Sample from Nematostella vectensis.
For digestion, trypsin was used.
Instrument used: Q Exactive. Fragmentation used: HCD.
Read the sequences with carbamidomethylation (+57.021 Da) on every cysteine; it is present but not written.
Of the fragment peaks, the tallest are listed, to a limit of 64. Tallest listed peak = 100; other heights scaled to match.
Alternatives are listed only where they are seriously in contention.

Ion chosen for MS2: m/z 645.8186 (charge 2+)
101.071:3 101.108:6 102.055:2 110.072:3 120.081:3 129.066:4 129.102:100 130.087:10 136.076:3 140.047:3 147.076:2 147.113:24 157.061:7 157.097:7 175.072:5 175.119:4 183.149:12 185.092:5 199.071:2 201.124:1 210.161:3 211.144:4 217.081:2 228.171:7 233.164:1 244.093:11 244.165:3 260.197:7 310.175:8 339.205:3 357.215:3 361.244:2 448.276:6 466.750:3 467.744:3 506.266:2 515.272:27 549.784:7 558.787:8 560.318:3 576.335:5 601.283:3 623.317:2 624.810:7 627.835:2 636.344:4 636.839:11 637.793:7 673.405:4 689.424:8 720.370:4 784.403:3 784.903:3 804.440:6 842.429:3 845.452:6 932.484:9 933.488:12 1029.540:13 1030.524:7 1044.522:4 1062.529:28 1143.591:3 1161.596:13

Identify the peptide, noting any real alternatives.
SSSPSGDLHIYK
Est. probability: 0.99
Alternatives: none

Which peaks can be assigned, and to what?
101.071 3 unassigned
101.108 6 K immonium
102.055 2 unassigned
110.072 3 H immonium
120.081 3 unassigned
129.066 4 unassigned
129.102 100 y(1)-H2O
130.087 10 y(1)-NH3
136.076 3 Y immonium
140.047 3 unassigned
147.076 2 a(2)
147.113 24 y(1)
157.061 7 b(2)-H2O
157.097 7 unassigned
175.072 5 b(2)
175.119 4 unassigned
183.149 12 unassigned
185.092 5 unassigned
199.071 2 unassigned
201.124 1 unassigned
210.161 3 unassigned
211.144 4 unassigned
217.081 2 unassigned
228.171 7 unassigned
233.164 1 unassigned
244.093 11 b(3)-H2O
244.165 3 unassigned
260.197 7 unassigned
310.175 8 y(2)
339.205 3 unassigned
357.215 3 unassigned
361.244 2 unassigned
448.276 6 unassigned
466.750 3 y(8)++
467.744 3 unassigned
506.266 2 y(9)-H2O++
515.272 27 y(9)++
549.784 7 y(10)-H2O++
558.787 8 y(10)++
560.318 3 y(4)
576.335 5 unassigned
601.283 3 unassigned
623.317 2 unassigned
624.810 7 unassigned
627.835 2 unassigned
636.344 4 unassigned
636.839 11 unassigned
637.793 7 unassigned
673.405 4 y(5)
689.424 8 unassigned
720.370 4 unassigned
784.403 3 unassigned
784.903 3 unassigned
804.440 6 unassigned
842.429 3 unassigned
845.452 6 y(7)
932.484 9 y(8)
933.488 12 unassigned
1029.540 13 y(9)
1030.524 7 unassigned
1044.522 4 unassigned
1062.529 28 unassigned
1143.591 3 unassigned
1161.596 13 unassigned

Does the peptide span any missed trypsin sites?
No, none.